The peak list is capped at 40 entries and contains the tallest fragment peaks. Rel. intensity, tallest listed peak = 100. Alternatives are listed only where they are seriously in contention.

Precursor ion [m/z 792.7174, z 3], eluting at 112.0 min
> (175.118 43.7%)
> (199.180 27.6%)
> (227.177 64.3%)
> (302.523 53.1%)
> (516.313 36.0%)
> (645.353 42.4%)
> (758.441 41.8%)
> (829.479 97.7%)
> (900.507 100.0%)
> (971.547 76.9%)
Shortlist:
  ASFSHEQLDENFAAALEEIVR - 90%
Formula: C104H158N28O36
Calculated monoisotopic mass: 2375.1394 Da
Precursor mass error: -3.8 ppm
Neutral mass: 2375.130 Da
Order not fixed by the main ion series: A1-F12, E18-V20
Labelled peaks: y8 (900.507); y7 (829.479); y9 (971.547); y1 (175.118); y5 (645.353); y6 (758.441); y4 (516.313)

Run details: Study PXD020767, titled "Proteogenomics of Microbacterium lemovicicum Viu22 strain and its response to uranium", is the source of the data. Species of origin: Microbacterium sp. LEw-1055. Shotgun proteomics of the bacterium Microbacterium lemovicicum Viu22 exposed to 10 µM uranyl nitrate versus an untreated control, sampled at 30 min, 4 h and 24 h. Proteins were identified against a database derived from the strain's complete genome. Proteins separated by SDS-PAGE, bands sliced and digested with trypsin; peptides analysed by nanoLC-MS/MS on a Q Exactive HF with a 180-min gradient. Recorded for this sample: strain: Viu22. Digest: trypsin. Tandem mass spectra were obtained on Q Exactive HF.